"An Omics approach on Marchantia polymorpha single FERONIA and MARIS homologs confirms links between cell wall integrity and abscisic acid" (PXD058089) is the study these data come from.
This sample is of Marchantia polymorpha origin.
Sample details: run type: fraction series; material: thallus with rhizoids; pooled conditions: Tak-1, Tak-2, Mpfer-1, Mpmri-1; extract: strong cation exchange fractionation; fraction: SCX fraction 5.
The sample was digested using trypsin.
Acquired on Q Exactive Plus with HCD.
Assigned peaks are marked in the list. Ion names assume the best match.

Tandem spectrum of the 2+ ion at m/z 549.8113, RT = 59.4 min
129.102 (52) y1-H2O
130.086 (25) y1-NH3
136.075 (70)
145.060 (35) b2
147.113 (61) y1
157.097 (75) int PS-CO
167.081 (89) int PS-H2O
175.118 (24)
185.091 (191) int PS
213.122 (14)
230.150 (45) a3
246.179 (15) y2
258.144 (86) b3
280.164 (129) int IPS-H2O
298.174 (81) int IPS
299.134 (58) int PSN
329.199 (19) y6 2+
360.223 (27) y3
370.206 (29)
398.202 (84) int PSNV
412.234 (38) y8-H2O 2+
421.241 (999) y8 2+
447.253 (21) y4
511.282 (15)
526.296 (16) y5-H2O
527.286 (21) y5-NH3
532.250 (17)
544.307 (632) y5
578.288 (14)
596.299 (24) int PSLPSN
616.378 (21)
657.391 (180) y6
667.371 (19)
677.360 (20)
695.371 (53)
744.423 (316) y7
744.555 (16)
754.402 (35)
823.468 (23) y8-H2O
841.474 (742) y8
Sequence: SGIPSLPSNVK
Reliability: 99%
Alternative assignments: none
Modified residues: none
Formula: C48H83N13O16
Calculated monoisotopic mass: 1097.6081 Da
Matched intensity: 92%
Cleavages seen: 9 of 10
Residues whose order the peaks leave open: S1-G2